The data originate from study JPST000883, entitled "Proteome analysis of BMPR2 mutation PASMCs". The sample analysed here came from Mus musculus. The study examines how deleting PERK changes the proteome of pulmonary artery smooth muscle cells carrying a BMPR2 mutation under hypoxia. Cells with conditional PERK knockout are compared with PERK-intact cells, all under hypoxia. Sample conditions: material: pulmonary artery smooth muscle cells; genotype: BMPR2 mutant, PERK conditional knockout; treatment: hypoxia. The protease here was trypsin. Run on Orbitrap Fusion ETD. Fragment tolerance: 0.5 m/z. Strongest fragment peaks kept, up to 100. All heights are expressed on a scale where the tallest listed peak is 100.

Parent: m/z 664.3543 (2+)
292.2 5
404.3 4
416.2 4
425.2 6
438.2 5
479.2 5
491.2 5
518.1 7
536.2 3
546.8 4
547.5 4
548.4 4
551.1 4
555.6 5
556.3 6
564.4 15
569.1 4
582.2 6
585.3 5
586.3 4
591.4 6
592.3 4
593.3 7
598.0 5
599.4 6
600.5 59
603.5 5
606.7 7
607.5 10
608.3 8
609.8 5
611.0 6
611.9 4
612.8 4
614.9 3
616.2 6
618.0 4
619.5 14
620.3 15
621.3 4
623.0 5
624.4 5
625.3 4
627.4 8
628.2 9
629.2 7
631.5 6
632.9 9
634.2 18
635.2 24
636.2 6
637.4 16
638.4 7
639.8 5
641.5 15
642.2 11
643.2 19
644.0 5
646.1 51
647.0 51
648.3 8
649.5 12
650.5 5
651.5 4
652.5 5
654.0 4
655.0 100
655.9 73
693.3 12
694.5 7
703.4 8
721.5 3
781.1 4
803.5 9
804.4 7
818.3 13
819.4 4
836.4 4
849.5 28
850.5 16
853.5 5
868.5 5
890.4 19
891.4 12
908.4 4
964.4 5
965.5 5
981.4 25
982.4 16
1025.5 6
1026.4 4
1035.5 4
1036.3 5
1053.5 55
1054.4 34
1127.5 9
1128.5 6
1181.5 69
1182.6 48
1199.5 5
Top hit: SLYDRPASYKK (very high)
Modifications: none; Elemental formula: C60H94N16O18; Precursor mass error: +0.6 ppm; Bond coverage: 8 of 10; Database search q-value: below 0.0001; Protein match: Platelet-derived growth factor receptor alpha (Pdgfra, P26618); Measured neutral mass: 1326.694 Da; Order not shown by the fragments: S1-L2, P6-A7
Explained peaks:
y3: 438.2
b4: 479.2
y9++: 564.4
b5: 635.2
b5 isotope: 636.2
parent-H2O++: 655.0
y6: 693.3
y6 isotope: 694.5
b7: 803.5
y7: 849.5
y7 isotope: 850.5
b8: 890.4
b8 isotope: 891.4
y8: 964.4
a9: 1025.5
b9-H2O: 1035.5
b9-NH3: 1036.3
b9: 1053.5
b9 isotope: 1054.4
y9: 1127.5
y9 isotope: 1128.5
b10: 1181.5
b10 isotope: 1182.6